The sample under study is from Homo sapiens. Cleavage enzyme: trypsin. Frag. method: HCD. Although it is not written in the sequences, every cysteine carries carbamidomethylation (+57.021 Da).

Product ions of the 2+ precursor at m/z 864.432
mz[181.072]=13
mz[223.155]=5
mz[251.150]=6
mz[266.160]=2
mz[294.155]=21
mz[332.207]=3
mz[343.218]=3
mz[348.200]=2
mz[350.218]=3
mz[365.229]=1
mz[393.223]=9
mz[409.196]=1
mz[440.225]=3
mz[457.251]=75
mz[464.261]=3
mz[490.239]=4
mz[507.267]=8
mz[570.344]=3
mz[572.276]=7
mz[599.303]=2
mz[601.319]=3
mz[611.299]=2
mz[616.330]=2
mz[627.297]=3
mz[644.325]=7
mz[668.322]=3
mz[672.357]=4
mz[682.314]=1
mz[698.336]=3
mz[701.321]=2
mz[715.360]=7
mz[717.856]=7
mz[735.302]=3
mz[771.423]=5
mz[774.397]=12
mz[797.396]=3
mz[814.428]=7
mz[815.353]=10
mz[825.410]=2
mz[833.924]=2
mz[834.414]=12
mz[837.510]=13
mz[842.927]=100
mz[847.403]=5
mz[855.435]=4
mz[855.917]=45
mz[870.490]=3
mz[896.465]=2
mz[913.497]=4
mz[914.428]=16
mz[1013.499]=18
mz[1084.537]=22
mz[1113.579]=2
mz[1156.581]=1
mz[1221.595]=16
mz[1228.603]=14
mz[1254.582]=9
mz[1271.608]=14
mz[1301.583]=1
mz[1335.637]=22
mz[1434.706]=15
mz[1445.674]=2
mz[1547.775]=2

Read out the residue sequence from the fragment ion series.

From precursor m/z 864.432 and charge 2+, the neutral mass comes to 1726.849 Da.

y series from the C-terminal end, starting value H2O + H+ (19.018):
y(n) 457.251: +438.233 = residues left unassigned
y(n) 572.276: +115.025 = D
y(n) 701.321: +129.045 = E
y(n) 914.428: +213.107 = a gap (could be G + R, or N + V, in either order)
y(n) 1013.499: +99.071 = V
y(n) 1084.537: +71.038 = A
y(n) 1221.595: +137.058 = H
y(n) 1335.637: +114.042 = N
y(n) 1434.706: +99.069 = V
y(n) 1547.775: +113.069 = L/I
Step from the last y ion to MH+: 180.08 = H with the terminal +43.01

The b-ion series, read from the N-terminus, with a start of 1.007 (one proton):
b1 181.072: +180.065 = H with the terminal +43.01
b2 294.155: +113.083 = L/I
b3 393.223: +99.068 = V
b4 507.267: +114.044 = N
b5 644.325: +137.058 = H
b6 715.360: +71.035 = A
b7 814.428: +99.068 = V
b8 913.497: +99.069 = V
b10 1156.581: +243.084 = a gap (could be D + Q, or E + N, or G + W, in either order)
b11 1271.608: +115.027 = D
MH+ minus water minus the last b ion: 438.24 = residues left unassigned

Joining the ladders at b 913.497 and y 701.321: 114.05 = N

So far the sequence reads (carb)-HLVNHAVVNED{438.233}, with masses in place of the unread parts. Read L as L or I.

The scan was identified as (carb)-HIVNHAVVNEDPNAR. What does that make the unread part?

- PNAR: calculated 438.234, observed 438.233
Peptide mass: 1726.850 Da (calculated).

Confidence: very strong
Annotation: y4 = 457.251; y5 = 572.276; y6 = 701.321; y8 = 914.428; y9 = 1013.499; y10 = 1084.537; y11 = 1221.595; y11^2+ = 611.299; y12 = 1335.637; y12^2+ = 668.322; y13 = 1434.706; y13^2+ = 717.856; y14 = 1547.775; y14^2+ = 774.397; b1 = 181.072; b2 = 294.155; b3 = 393.223; b4 = 507.267; b5 = 644.325; b6 = 715.360; b7 = 814.428; b8 = 913.497; b10 = 1156.581; b11 = 1271.608; y4-NH3 = 440.225; b4-NH3 = 490.239; b5-NH3 = 627.297; b6-NH3 = 698.336; b7-NH3 = 797.396; b8-NH3 = 896.465; b11-NH3 = 1254.582; a2 = 266.160; a3 = 365.229; a5 = 616.330; parent-NH3^2+ = 855.917; int(IVNH) = 464.261